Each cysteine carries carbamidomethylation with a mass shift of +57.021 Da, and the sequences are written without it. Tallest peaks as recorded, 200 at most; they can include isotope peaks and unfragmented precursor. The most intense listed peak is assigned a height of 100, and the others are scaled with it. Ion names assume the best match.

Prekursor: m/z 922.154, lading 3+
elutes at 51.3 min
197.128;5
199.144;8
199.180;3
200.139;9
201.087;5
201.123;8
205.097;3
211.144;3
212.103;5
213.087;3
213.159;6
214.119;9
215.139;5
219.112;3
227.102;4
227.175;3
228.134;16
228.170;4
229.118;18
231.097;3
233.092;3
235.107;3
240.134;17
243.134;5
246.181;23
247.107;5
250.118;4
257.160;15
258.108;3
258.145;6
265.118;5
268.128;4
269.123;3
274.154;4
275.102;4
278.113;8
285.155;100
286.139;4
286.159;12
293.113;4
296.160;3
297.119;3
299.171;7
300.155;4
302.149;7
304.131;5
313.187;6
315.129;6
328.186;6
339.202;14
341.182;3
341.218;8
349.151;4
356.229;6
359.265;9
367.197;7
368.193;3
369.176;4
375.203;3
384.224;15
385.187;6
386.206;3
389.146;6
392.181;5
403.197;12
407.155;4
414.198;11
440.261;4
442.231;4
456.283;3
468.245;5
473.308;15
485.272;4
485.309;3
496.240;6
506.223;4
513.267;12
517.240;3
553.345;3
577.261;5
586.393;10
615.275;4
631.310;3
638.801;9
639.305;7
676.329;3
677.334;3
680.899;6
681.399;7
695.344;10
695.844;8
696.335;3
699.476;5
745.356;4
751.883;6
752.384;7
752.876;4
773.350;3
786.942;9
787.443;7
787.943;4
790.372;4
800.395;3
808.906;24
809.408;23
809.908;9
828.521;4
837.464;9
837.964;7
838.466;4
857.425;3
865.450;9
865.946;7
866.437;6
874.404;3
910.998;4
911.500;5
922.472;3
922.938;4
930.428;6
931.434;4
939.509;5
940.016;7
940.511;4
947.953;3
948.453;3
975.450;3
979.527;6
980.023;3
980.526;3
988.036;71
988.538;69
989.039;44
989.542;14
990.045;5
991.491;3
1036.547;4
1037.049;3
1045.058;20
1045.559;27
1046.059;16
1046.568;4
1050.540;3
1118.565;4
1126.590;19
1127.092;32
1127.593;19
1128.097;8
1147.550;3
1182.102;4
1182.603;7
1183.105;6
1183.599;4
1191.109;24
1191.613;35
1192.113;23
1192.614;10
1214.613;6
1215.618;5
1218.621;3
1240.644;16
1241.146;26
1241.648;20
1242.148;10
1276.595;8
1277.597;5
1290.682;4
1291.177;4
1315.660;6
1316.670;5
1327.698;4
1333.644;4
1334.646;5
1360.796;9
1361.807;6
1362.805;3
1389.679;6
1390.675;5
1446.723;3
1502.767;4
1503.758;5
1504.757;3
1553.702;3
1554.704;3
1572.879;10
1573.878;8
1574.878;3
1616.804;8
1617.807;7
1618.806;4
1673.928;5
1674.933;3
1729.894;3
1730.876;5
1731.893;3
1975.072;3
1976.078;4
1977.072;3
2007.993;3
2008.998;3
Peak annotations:
mz,ion
199.144,internal-VV
199.180,internal-IL-CO
200.139,internal-LN-CO
201.123,internal-VE-CO
205.097,internal-GF
212.103,internal-NP
213.087,internal-PN(+0.98)
213.159,internal-IV
214.119,internal-NV
215.139,internal-EI-CO
227.175,internal-IL
228.134,internal-LN
228.170,y2-H2O
229.118,internal-VE
243.134,internal-EI
246.181,y2
250.118,internal-YN-CO
257.160,a3
265.118,internal-EY-CO
268.128,b3-NH3
269.123,internal-NPG
275.102,internal-EY-H2O
278.113,internal-YN
285.155,b3
286.159,b3 13C
293.113,internal-EY
302.149,internal-PGF
313.187,internal-NVV
328.186,internal-VVE
341.218,internal-ILN
356.229,a4
359.265,y3
367.197,b4-NH3
384.224,b4
389.146,internal-EYN-H2O
392.181,internal-VEY
403.197,internal-PGFT
407.155,internal-EYN
442.231,internal-NVVE
456.283,y4-NH3
473.308,y4
485.272,a5
496.240,b5-NH3
506.223,internal-VEYN
513.267,b5
586.393,y5
615.275,internal-PGFTPN(+0.98)
676.329,b6
677.334,b6 13C
680.899,y11^2
681.399,y11^2 13C
699.476,y6
773.350,b7-NH3
786.942,y13^2
787.443,y13^2 13C
787.943,y13^2 13C2
790.372,b7
828.521,y7
837.464,y14^2
837.964,y14^2 13C
838.466,y14^2 13C2
910.998,y15^2
911.500,y15^2 13C
939.509,y16^2
940.016,y16^2 13C
940.511,y16^2 13C2
979.527,y17-NH3^2
980.023,y17-NH3^2 13C
980.526,y17-NH3^2 13C2
988.036,y17^2
988.538,y17^2 13C
989.039,y17^2 13C2
989.542,y17^2 13C3
1036.547,y18-NH3^2
1037.049,y18-NH3^2 13C
1045.058,y18^2
1045.559,y18^2 13C
1046.059,y18^2 13C2
1046.568,y18^2 13C3
1126.590,y19^2
1127.092,y19^2 13C
1127.593,y19^2 13C2
1128.097,y19^2 13C3
1182.102,y20-H2O^2
1182.603,y20-NH3^2
1183.105,y20-NH3^2 13C
1183.599,y20-NH3^2 13C2
1191.109,y20^2
1191.613,y20^2 13C
1192.113,y20^2 13C2
1192.614,y20^2 13C3
1240.644,y21^2
1241.146,y21^2 13C
1241.648,y21^2 13C2
1242.148,y21^2 13C3
1360.796,y11
1361.807,y11 13C
1362.805,y11 13C2
1572.879,y13
1573.878,y13 13C
1574.878,y13 13C2
1673.928,y14
1674.933,y14 13C
1975.072,y17
1976.078,y17 13C
1977.072,y17 13C2
Candidates, best first:
- ANVVEYNPGFTPN(+0.98)NRYVEILNIVK 0.95
Modified residues: deamidation on N13 | Formula: C126H194N32O38 | Calculated mass: 2763.4232 Da | Matched intensity: 70% | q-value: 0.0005 | Protein: Caffeyl-CoA reductase-Etf complex subunit CarE (etfA, C7G573)

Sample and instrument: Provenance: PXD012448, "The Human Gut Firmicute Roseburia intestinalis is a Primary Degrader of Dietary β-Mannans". The sample material stems from Roseburia intestinalis L1-82. Recorded for this sample: strain: L1-82; genome: PRJNA30005; medium: YCFA with 0.5% glucose; time: mid-exponential phase. Peptides were produced with trypsin as the protease. For these measurements the instrument was Q Exactive and fragmentation was done by HCD.